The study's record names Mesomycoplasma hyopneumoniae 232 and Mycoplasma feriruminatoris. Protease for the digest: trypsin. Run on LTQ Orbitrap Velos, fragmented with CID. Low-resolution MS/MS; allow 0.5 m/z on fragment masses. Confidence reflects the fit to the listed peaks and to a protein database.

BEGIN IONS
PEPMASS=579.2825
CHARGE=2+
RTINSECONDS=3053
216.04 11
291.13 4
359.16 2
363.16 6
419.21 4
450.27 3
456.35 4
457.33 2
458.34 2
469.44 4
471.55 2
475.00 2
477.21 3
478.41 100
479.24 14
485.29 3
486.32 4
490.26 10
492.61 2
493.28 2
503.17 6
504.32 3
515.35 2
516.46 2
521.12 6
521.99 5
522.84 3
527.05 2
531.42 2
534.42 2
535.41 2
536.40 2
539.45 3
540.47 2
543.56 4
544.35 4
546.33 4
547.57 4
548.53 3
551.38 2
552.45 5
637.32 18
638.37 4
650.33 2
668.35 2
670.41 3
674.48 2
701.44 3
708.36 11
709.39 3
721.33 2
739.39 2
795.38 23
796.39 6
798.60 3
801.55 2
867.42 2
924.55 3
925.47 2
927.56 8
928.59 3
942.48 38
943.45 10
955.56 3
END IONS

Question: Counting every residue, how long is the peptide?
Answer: The peptide is 11 residues long.

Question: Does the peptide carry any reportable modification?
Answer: Modifications to report: none.

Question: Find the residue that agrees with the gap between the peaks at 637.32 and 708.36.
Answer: Observed 71.04, residue mass 71.04, matched to alanine (A).

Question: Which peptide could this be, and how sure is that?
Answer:
1) SQFSAFAQSGK (99%)

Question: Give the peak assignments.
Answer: 216.04: b2, 291.13: y3, 363.16: b3, 419.21: y4, 450.27: b4, 490.26: y5, 503.17: b5-H2O, 637.32: y6, 638.37: y6 isotope, 650.33: b6-H2O, 668.35: b6, 708.36: y7, 709.39: y7 isotope, 721.33: b7-H2O, 739.39: b7, 795.38: y8, 796.39: y8 isotope, 867.42: b8, 942.48: y9, 943.45: y9 isotope

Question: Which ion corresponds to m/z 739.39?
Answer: That's b7 at m/z 739.39, in other words the first 7 residues (SQFSAFA), charge 1+.

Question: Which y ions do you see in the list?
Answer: y3, y4, y5, y6, y7, y8 and y9.